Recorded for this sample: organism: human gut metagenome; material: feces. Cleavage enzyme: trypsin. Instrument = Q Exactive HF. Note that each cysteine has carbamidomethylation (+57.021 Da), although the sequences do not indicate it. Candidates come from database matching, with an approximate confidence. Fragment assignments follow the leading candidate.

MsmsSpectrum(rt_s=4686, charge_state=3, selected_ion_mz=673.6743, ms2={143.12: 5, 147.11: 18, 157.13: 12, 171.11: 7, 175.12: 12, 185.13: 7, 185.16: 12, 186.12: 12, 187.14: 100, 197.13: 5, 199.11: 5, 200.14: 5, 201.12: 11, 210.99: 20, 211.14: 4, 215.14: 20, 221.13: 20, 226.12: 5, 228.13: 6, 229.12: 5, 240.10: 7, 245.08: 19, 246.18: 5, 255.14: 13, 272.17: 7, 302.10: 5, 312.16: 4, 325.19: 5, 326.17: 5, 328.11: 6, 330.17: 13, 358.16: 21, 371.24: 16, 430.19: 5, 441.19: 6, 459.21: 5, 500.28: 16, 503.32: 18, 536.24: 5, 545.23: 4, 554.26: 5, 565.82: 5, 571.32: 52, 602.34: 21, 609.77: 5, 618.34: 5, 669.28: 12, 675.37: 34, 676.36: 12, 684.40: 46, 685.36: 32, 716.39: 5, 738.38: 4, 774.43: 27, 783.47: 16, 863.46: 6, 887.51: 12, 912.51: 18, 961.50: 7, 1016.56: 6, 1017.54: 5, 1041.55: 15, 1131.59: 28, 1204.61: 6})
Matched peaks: 175.12 (y1), 186.12 (y3 2+), 240.10 (b2-H2O), 255.14 (y2-NH3), 272.17 (y2), 326.17 (int. EVP), 358.16 (int. EEV), 371.24 (y3), 430.19 (int. GKED), 500.28 (y4), 554.26 (b5-H2O), 571.32 (y5), 609.77 (b10-H2O 2+), 669.28 (b6-H2O), 684.40 (y6), 783.47 (y7), 912.51 (y8), 1041.55 (y9), 1204.61 (y10)
Top hit: EQGKEDKYEEVLAEVPR
Match confidence: firm
Monoisotopic mass: 2017.9956 Da; Precursor error: +2.7 ppm